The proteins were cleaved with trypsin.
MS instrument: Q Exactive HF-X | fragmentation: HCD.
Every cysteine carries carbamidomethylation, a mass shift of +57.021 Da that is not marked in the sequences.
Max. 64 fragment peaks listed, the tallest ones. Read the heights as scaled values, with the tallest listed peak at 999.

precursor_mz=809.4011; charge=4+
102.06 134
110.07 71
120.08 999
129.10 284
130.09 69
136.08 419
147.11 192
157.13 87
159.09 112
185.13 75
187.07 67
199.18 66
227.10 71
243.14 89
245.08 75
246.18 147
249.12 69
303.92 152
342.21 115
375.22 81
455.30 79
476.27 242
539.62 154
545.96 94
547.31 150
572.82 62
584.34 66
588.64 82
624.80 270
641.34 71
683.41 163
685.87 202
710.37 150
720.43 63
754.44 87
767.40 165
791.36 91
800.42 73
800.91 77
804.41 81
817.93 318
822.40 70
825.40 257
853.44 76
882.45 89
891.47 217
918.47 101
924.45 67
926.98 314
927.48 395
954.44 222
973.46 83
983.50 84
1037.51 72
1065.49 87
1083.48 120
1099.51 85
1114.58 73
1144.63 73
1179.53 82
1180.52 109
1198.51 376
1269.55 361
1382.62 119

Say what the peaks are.
| m/z | ion |
|---|---|
| 102.06 | imm(E) |
| 120.08 | imm(F) |
| 129.10 | y1-H2O |
| 130.09 | y1-NH3 |
| 136.08 | imm(Y) |
| 147.11 | y1 |
| 157.13 | int AI-CO |
| 185.13 | int AI |
| 187.07 | int AD |
| 227.10 | int PE |
| 243.14 | b2 |
| 245.08 | int DE |
| 246.18 | y2 |
| 249.12 | int TF |
| 342.21 | b3 |
| 375.22 | y3 |
| 455.30 | b4 |
| 476.27 | y4 |
| 547.31 | y5 |
| 572.82 | b10++ |
| 584.34 | b5 |
| 683.41 | b6 |
| 685.87 | b12++ |
| 710.37 | y6 |
| 754.44 | b7 |
| 767.40 | b13++ |
| 817.93 | b14++ |
| 825.40 | y7 |
| 882.45 | b15-H2O++ |
| 891.47 | b15++ |
| 918.47 | b16-NH3++ |
| 926.98 | b16++ |
| 927.48 | b16++ isotope |
| 954.44 | y8 |
| 983.50 | b17++ |
| 1083.48 | y9 |
| 1144.63 | b10 |
| 1198.51 | y10 |
| 1269.55 | y11 |
| 1382.62 | y12 |

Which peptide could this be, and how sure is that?
NKVLEVAKDFPEYTFAIADEEDYATEVK, probability 99%